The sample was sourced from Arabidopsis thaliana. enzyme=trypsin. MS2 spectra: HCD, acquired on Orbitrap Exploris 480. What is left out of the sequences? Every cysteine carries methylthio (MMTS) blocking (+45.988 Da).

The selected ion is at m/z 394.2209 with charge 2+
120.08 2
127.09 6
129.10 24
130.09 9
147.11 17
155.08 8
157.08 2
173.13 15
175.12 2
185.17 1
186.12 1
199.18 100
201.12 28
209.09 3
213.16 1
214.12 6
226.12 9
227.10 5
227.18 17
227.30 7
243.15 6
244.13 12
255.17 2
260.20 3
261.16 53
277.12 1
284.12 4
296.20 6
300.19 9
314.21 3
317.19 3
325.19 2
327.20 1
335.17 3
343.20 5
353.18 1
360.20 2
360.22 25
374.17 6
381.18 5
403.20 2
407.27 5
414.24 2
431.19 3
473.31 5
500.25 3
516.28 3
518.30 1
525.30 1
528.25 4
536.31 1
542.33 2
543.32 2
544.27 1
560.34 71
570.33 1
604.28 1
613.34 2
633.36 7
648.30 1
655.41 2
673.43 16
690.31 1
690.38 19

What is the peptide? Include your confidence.
PGPEFLK
Conf.: confident, 99%

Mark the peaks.
y1 = 147.11; y2 = 260.20; y3 = 407.27; y4 = 536.31; y5 = 633.36; y5++ = 317.19; y6 = 690.38; b2 = 155.08; b4 = 381.18; b5 = 528.25; y1-H2O = 129.10; y1-NH3 = 130.09; y4-H2O = 518.30; a2 = 127.09; a4 = 353.18; a5 = 500.25; Imm-F = 120.08

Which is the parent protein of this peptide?
Protein MITOFERRINLIKE 1, chloroplastic (MFL1, Q9FHX2), residues 83 to 89; it is shared, with other genes numbering 3.

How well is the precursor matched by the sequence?
The theoretical m/z is 394.2211, which gives an error of -0.4 ppm.